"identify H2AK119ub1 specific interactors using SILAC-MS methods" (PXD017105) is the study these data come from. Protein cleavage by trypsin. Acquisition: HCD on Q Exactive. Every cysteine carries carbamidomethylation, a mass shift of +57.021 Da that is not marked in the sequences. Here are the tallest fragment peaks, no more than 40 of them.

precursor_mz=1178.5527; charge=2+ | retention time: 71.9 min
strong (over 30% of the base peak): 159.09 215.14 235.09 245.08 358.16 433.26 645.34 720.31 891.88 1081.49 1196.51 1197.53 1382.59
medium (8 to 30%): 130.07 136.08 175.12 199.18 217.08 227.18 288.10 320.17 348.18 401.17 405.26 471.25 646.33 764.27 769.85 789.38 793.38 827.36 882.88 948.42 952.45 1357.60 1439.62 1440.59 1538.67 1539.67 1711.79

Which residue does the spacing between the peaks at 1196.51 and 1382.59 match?
gap=186.08; residue=tryptophan (W); residue mass=186.08

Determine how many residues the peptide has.
It contains 20 residues.

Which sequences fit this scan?
RYLPDGSYEDWGVDELIITD
Estimated confidence: 0.99

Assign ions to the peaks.
136.08 [imm Y]; 159.09 [imm W]; 199.18 [internal LI-28]; 215.14 [internal IT]; 217.08 [y2-18]; 227.18 [internal LI]; 235.09 [y2]; 245.08 [internal ED]; 320.17 [b2]; 348.18 [y3]; 358.16 [internal DEL]; 405.26 [a3]; 433.26 [b3]; 645.34 [b5]; 720.31 [b12^2]; 769.85 [b13^2]; 789.38 [b7]; 827.36 [b14^2]; 882.88 [b15-18^2]; 891.88 [b15^2]; 948.42 [b16^2]; 952.45 [b8]; 1081.49 [b9]; 1196.51 [b10]; 1382.59 [b11]; 1439.62 [b12]; 1538.67 [b13]; 1539.67 [b13 13C]; 1711.79 [y15]

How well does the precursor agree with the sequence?
Compared with the calculated m/z (1178.5526), the error amounts to +0.1 ppm.

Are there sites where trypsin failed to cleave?
Missed sites: 1, after R1.